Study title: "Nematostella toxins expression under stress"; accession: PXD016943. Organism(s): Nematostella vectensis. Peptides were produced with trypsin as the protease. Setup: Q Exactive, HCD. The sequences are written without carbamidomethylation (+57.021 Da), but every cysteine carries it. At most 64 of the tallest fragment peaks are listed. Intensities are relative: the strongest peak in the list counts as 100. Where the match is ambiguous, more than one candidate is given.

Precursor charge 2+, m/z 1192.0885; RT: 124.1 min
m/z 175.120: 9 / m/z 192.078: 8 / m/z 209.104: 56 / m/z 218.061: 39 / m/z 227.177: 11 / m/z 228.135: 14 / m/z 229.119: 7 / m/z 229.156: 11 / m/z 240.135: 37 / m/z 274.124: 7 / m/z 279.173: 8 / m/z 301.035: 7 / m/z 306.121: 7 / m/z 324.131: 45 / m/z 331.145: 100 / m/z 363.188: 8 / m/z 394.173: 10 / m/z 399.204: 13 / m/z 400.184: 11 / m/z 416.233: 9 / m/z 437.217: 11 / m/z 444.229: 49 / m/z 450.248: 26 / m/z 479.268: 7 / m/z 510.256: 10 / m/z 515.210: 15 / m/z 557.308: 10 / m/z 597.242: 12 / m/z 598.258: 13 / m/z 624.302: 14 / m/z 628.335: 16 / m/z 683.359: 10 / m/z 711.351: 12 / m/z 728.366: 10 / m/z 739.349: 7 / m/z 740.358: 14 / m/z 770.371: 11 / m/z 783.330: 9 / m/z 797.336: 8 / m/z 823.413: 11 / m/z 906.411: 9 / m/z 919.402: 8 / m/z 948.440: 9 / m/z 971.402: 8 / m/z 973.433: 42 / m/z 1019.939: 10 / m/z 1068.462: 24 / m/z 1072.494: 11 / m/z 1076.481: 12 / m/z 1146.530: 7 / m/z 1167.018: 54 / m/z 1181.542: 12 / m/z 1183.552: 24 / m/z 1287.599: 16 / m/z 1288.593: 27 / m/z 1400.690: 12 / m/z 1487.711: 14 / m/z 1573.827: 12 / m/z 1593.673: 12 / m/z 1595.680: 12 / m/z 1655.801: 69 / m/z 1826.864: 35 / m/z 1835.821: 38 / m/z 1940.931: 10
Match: GCLIIGNPASLSQVSFDNFSEK
ID confidence: 0.99
Molecular formula: C104H163N27O35S | Mass error: +4.1 ppm | Matched intensity: 41% | Cleavages seen: 13 of 21 | Organism: Nematostella vectensis | Measured neutral mass: 2382.162 Da | Residues whose order the peaks leave open: G1-C2, G6-N7, P8-A9, S12-Q13, S15-D17, S20-K22
Ion assignments:
218.061,b2
227.177,LI internal
228.135,QV internal
274.124,CL internal
331.145,b3
363.188,y3
416.233,a4
444.229,b4
510.256,y4
557.308,b5
624.302,y5
711.351,b7-NH3
973.433,y8
1072.494,y9
1287.599,y11
1400.690,y12
1487.711,y13
1655.801,y15
1826.864,y17